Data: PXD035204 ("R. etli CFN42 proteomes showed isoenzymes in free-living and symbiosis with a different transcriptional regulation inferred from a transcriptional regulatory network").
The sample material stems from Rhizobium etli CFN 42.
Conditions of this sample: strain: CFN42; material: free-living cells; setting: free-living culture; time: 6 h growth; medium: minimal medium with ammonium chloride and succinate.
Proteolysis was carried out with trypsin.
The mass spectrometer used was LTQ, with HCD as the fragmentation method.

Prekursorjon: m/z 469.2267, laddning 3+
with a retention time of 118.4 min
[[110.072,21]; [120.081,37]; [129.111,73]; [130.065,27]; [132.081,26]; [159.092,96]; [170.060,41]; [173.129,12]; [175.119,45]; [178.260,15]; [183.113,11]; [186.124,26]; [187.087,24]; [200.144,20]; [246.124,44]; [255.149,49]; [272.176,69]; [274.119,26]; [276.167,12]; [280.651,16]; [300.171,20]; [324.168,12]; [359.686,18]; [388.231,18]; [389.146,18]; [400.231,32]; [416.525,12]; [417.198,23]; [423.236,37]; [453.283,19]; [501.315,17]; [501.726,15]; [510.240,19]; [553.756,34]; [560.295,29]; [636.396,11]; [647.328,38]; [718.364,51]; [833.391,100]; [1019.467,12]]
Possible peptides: {"WLSWDASHFTR": "almost certain, 99%"}
PTMs: none; Chemical formula: C66H88N18O17; Calculated mass: 1404.6575 Da; Precursor error: +0.6 ppm; Matched intensity: 65%; Cleavages seen: 9 of 10; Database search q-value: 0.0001; Source protein: Glutathione S-transferase protein (gstch5, Q2KBA4); Measured neutral mass: 1404.658 Da; Stretches of unproven order: W1-L2
Marked peaks: 833.391 y7, 159.092 imm(W), 272.176 a2, 718.364 y6, 175.119 y1, 246.124 SW-CO internal, 647.328 y5, 423.236 y3, 120.081 imm(F), 553.756 y9++, 560.295 y4, 274.119 SW internal, 417.198 y7++, 110.072 imm(H), 300.171 b2, 510.240 y8++, 389.146 SWD internal, 359.686 y6++, 280.651 y4++, 501.726 y8-NH3++, 276.167 y2, 324.168 y5++, 1019.467 y8